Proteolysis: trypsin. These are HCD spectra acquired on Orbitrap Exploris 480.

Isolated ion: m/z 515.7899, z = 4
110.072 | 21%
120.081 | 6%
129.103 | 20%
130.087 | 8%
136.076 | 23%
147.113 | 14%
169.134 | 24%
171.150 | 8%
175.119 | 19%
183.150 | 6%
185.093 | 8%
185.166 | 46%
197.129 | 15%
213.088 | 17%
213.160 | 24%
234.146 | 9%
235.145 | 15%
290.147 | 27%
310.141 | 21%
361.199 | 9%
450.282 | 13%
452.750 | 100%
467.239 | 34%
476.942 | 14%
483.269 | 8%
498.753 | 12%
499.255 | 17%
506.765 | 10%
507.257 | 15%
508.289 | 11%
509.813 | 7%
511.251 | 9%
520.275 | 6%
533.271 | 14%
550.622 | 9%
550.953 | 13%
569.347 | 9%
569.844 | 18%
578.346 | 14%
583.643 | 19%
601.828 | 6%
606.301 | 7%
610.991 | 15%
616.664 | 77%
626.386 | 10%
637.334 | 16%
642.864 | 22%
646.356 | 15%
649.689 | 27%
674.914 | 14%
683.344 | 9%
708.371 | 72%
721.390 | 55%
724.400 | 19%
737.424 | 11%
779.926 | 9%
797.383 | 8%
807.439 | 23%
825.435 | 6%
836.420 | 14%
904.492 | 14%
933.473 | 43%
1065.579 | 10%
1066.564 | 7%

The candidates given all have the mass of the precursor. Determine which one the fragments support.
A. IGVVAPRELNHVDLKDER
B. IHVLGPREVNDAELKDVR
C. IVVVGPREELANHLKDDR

C, IVVVGPREELANHLKDDR. A count of matched b and y ions gives 2 for A, 3 for B and 12 for C.

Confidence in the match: almost certain, 99%
Explained peaks:
ion	m/z
y1	175.119
y2	290.147
y4	533.271
y5	646.356
y9^3	361.199
y12^3	499.255
y14^2	825.435
y14^3	550.622
y15^3	583.643
y16^3	616.664
y17^3	649.689
b2	213.160
a2	185.166
Imm-H	110.072
y14^3 isotope	550.953